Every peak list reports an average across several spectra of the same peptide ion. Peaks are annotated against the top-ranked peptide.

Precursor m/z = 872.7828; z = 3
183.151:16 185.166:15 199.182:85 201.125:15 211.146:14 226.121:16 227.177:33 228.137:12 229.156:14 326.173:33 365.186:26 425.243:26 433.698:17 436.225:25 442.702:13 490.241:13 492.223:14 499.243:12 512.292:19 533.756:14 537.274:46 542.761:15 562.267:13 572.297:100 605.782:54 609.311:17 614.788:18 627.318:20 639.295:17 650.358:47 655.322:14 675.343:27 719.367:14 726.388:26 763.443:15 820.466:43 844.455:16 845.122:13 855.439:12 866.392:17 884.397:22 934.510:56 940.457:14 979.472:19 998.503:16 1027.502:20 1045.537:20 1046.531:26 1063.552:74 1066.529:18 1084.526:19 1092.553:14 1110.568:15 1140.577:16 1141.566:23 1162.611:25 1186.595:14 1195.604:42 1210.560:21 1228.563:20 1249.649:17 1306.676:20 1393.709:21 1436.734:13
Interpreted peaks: 199.182 -> a2+, 1063.552 -> y10+, 934.510 -> y9+, 650.358 -> y6+, 537.274 -> y5+, 820.466 -> y8+, 1195.604 -> y24++, 227.177 -> b2+, 1046.531 -> y10-NH3+, 365.186 -> y3+, 1162.611 -> y11+, 436.225 -> y4+, 1393.709 -> y14+, 1306.676 -> y13+, 1045.537 -> y10-H2O+, 1249.649 -> y12+, 639.295 -> internal PGAEHF, 226.121 -> internal PGA, 183.151 -> internal LP-CO, 763.443 -> y7+, 1110.568 -> b11+, 201.125 -> internal LS, 1092.553 -> b11-H2O+, 492.223 -> internal PGAEH, 1186.595 -> y24-H2O++, 211.146 -> internal LP, 1436.734 -> b15-H2O+
Top candidate: LLPGAEHFSGTLSGSVENGLLTASMK
Confidence in the match: very strong
Calculated mass: 2615.3265 Da
Intensity explained: 50%
From protein: Intermembrane phospholipid transporter YhdP (yhdP, P46474)
Protein positions: 407-432
Stretches of unproven order: P3-T11, S24-K26

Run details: Organism: Escherichia coli. The peptide ions were fragmented by HCD.